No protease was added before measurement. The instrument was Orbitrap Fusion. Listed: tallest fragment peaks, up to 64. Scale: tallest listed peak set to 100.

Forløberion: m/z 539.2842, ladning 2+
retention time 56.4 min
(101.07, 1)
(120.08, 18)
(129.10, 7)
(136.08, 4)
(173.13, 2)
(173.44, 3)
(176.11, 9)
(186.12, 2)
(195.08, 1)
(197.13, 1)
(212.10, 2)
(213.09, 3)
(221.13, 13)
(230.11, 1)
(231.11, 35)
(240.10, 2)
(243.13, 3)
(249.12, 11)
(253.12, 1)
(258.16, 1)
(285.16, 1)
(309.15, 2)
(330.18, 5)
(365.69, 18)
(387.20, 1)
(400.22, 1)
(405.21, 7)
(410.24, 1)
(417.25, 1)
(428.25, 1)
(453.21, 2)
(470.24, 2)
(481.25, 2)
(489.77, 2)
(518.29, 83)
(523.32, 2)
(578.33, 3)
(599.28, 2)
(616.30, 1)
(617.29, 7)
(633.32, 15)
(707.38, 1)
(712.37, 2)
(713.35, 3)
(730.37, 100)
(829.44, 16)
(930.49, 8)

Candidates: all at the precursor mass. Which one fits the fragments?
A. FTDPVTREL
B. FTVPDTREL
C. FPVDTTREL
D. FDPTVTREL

B, namely FTVPDTREL. Matching b and y ions: 5 for A, 8 for B, 3 for C and 3 for D.

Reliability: very strong, 99%
Peaks accounted for:
mz,ion
120.08,immonium F
197.13,int. VP
213.09,int. PD
221.13,a2+
231.11,b2-H2O+
243.13,y2-H2O+
249.12,b2+
258.16,int. TR
330.18,b3-H2O+
365.69,y6++
387.20,int. TRE
400.22,y3-NH3+
417.25,y3+
470.24,int. PDTR
518.29,y4+
599.28,int. PDTRE
616.30,y5-NH3+
633.32,y5+
712.37,y6-H2O+
713.35,y6-NH3+
730.37,y6+
829.44,y7+
930.49,y8+